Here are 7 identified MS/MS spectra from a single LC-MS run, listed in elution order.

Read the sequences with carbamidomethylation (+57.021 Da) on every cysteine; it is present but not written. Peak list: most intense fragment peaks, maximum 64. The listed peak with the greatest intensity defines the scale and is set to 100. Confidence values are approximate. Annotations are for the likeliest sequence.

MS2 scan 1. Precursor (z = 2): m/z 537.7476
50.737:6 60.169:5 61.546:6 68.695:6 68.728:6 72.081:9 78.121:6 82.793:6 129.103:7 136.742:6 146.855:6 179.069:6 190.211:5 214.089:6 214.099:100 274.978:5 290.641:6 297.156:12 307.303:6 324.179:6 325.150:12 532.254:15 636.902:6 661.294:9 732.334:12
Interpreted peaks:
- 532.254: y4
- 661.294: y5
- 732.334: y6
- 325.150: b4-H2O
- 72.081: imm. V
Rank 1: EGGVAEEPMR (confidence 0.90)
Formula: C43H71N13O17S
Precursor mass error: -0.5 ppm
Explained intensity: 21%
Precursor neutral mass: 1073.481 Da
Order not fixed by the main ion series: E1-V4, E7-R10

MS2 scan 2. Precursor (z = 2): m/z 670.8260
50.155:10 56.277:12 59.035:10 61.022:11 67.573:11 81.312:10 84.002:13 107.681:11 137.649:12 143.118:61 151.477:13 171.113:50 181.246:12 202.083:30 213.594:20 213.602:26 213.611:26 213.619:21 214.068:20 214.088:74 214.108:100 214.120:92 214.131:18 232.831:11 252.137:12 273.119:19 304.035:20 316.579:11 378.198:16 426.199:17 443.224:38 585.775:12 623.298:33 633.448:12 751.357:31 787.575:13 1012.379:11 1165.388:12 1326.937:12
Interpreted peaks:
- 378.198: y4
- 623.298: y7
- 751.357: y9
- 585.775: y13 2+
- 171.113: b2
- 443.224: b5
- 426.199: b5-NH3
- 143.118: a2
- 273.119: int. SNA
Rank 1: AVSNAFGAGTSSGSK (confidence 0.90)
Formula: C55H89N17O22
Precursor mass error: +0.5 ppm
Explained intensity: 29%
Precursor neutral mass: 1339.637 Da
Order not fixed by the main ion series: A1-V2, S3-A5, G7-A8, G9-S11, S12-K15

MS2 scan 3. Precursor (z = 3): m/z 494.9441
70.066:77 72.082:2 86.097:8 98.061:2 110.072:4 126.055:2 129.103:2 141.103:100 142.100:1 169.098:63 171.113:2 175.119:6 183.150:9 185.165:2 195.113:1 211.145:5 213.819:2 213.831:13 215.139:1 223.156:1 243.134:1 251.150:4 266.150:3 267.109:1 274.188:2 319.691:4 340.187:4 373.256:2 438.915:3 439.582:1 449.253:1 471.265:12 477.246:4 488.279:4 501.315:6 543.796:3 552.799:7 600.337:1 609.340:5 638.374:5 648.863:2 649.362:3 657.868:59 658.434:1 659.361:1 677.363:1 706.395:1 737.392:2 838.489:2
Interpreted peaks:
- 175.119: y1
- 274.188: y2
- 373.256: y3
- 501.315: y4
- 638.374: y5
- 319.691: y5 2+
- 838.489: y7
- 488.279: y8 2+
- 552.799: y9 2+
- 609.340: y10 2+
- 657.868: y11 2+
- 438.915: y11 3+
- 706.395: y12 2+
- 471.265: y12 3+
- 169.098: b2
- 266.150: b3
- 543.796: y9-H2O 2+
- 600.337: y10-H2O 2+
- 648.863: y11-H2O 2+
- 141.103: a2
- 183.150: int. PI-CO
- 195.113: int. PP
- 211.145: int. PI
- 215.139: int. IE-CO
- 223.156: int. IH-CO
- 243.134: int. IE
- 251.150: int. IH
- 267.109: int. EH
- 340.187: int. PIE
- 477.246: int. PIEH
- 677.363: int. PIEHSI
- 70.066: imm. P
- 72.082: imm. V
- 86.097: imm. L/I
- 110.072: imm. H
- 649.362: y11-H2O 2+ isotope
Rank 1: APPIEHSIHQVVR (confidence 0.99)
Formula: C66H107N21O18
Precursor mass error: +0.1 ppm
Explained intensity: 93%
Precursor neutral mass: 1481.810 Da
Order not fixed by the main ion series: S7-I8

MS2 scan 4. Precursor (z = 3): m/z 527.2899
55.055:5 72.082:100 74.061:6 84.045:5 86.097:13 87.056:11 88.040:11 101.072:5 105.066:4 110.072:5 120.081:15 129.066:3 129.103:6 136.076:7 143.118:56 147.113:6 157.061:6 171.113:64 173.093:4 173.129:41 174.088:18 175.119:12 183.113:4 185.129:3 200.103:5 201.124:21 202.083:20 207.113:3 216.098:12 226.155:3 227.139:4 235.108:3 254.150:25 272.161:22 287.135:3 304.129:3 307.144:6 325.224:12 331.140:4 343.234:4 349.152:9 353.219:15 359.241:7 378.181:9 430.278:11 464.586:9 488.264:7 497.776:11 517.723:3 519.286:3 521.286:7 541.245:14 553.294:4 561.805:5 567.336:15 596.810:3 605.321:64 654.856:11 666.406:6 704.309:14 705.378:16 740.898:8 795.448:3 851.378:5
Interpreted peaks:
- 175.119: y1
- 359.241: y3
- 430.278: y4
- 567.336: y5
- 666.406: y6
- 795.448: y7
- 497.776: y9 2+
- 561.805: y10 2+
- 605.321: y11 2+
- 654.856: y12 2+
- 705.378: y13 2+
- 740.898: y14 2+
- 171.113: b2
- 272.161: b3
- 553.294: y10-NH3 2+
- 596.810: y11-NH3 2+
- 254.150: b3-H2O
- 353.219: b4-H2O
- 143.118: a2
- 521.286: prec-H2O 3+
- 173.093: int. AT
- 173.129: int. TV-CO
- 183.113: int. TV-H2O
- 185.129: int. AI
- 200.103: int. QA
- 201.124: int. TV
- 216.098: int. SQ
- 287.135: int. SQA
- 72.082: imm. V
- 74.061: imm. T
- 84.045: imm. E-H2O
- 86.097: imm. L/I
- 101.072: imm. Q
- 110.072: imm. H
Rank 1: VATVSQAQEVHAAIR (confidence 0.99)
Formula: C67H114N22O22
Precursor mass error: +0.0 ppm
Explained intensity: 72%
Precursor neutral mass: 1578.848 Da
Order not fixed by the main ion series: A7-Q8, A13-I14

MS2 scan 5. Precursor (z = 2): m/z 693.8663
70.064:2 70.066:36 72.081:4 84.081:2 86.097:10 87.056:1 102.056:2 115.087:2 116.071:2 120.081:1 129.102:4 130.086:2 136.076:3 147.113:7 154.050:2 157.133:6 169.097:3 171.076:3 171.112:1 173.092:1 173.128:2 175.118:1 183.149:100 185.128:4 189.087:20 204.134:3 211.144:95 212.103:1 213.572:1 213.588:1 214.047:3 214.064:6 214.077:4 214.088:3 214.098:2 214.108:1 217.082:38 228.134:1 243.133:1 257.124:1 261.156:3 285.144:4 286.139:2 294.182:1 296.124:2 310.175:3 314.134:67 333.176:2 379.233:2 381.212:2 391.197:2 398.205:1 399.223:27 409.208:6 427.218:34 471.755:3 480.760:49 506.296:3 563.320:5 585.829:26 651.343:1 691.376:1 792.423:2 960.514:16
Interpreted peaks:
- 147.113: y1
- 310.175: y2
- 506.296: y4
- 563.320: y5
- 691.376: y6
- 792.423: y7
- 960.514: y9
- 480.760: y9 2+
- 585.829: y11 2+
- 217.082: b2
- 314.134: b3
- 427.218: b4
- 129.102: y1-H2O
- 130.086: y1-NH3
- 471.755: y9-H2O 2+
- 296.124: b3-H2O
- 409.208: b4-H2O
- 189.087: a2
- 286.139: a3
- 399.223: a4
- 169.097: int. PA
- 173.092: int. AT
- 183.149: int. PI-CO
- 211.144: int. PI
- 379.233: int. PIPA
- 398.205: int. PATQ
- 70.066: imm. P
- 72.081: imm. V
- 84.081: imm. K-NH3
- 86.097: imm. L/I
- 102.056: imm. E
- 136.076: imm. Y
Rank 1: SEPIPATQGPVYK (confidence 0.99)
Formula: C63H99N15O20
Precursor mass error: -0.7 ppm
Explained intensity: 89%
Precursor neutral mass: 1385.718 Da
Order not fixed by the main ion series: S1-E2, P5-A6, P10-V11

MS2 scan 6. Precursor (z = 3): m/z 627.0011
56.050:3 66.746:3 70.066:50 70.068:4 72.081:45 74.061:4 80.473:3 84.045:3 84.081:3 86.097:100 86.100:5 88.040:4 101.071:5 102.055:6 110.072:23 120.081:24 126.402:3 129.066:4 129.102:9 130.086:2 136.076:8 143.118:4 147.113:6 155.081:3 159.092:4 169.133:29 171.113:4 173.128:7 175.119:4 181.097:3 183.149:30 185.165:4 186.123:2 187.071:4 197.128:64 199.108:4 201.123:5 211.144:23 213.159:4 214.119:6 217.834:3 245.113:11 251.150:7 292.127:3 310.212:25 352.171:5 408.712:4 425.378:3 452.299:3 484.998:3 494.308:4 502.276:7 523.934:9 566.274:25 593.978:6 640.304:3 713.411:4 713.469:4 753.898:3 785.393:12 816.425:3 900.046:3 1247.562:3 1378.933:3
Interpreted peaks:
- 175.119: y1
- 566.274: y4
- 352.171: y5 2+
- 816.425: y6
- 408.712: y6 2+
- 785.393: y13 2+
- 523.934: y13 3+
- 593.978: y15 3+
- 197.128: b2
- 310.212: b3
- 502.276: y4-CH4SO
- 169.133: a2
- 171.113: int. PT-CO
- 173.128: int. TV-CO
- 181.097: int. PT-H2O
- 183.149: int. PL-CO
- 186.123: int. VN-CO
- 199.108: int. PT
- 201.123: int. TV
- 211.144: int. PL
- 214.119: int. VN
- 251.150: int. LH
- 70.066: imm. P
- 72.081: imm. V
- 74.061: imm. T
- 84.045: imm. Q-NH3
- 86.097: imm. L/I
- 88.040: imm. D
- 101.071: imm. Q
- 110.072: imm. H
- 120.081: imm. F
Rank 1: VPLPTVNQVDLHPFM[Oxidation]R (confidence 0.90)
Formula: C85H135N23O23S
Precursor mass error: -0.4 ppm
Explained intensity: 80%
Precursor neutral mass: 1877.981 Da
Order not fixed by the main ion series: P4-D10, P13-M15

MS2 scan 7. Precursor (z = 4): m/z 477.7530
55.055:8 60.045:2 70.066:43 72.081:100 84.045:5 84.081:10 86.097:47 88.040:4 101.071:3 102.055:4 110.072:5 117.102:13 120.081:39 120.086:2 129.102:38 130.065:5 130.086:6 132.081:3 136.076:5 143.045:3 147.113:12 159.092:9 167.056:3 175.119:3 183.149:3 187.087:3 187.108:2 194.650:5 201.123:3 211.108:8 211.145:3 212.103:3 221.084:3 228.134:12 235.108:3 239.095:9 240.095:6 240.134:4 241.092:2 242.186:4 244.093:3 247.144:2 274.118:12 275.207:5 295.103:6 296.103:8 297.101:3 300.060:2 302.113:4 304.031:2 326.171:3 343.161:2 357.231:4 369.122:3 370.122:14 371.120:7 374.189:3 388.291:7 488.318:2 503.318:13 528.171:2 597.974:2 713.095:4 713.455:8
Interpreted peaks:
- 147.113: y1
- 275.207: y2
- 388.291: y3
- 194.650: y3 2+
- 503.318: y4
- 713.455: y6
- 357.231: y6 2+
- 228.134: b2
- 343.161: b3
- 129.102: y1-H2O
- 130.086: y1-NH3
- 211.108: b2-NH3
- 183.149: int. PI-CO
- 211.145: int. PI
- 242.186: int. LK
- 244.093: int. QD
- 274.118: int. DW-CO
- 302.113: int. DW
- 326.171: int. PID
- 70.066: imm. P
- 72.081: imm. V
- 84.045: imm. E-H2O
- 84.081: imm. K-NH3
- 86.097: imm. L/I
- 88.040: imm. D
- 101.071: imm. Q
- 102.055: imm. E
- 120.081: imm. F
- 159.092: imm. W
Rank 1: VQDWDFEKFPIDLKK (confidence 0.99)
Formula: C91H134N20O25
Precursor mass error: -0.0 ppm
Explained intensity: 73%
Precursor neutral mass: 1906.983 Da
Order not fixed by the main ion series: V1-Q2, W4-F9, P10-I11

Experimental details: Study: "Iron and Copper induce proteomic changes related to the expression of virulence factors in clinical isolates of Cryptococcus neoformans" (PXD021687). Sample: Cryptococcus neoformans VNI. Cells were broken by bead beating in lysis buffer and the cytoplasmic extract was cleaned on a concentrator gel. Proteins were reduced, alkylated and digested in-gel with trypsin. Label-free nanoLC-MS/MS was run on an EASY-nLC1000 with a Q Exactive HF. Sample details: strain: clinical isolate 2807 (VNI); material: cytoplasmic protein extract of yeast cells; medium: minimal medium. Peptides were generated by digestion with trypsin. Data acquired on Q Exactive HF.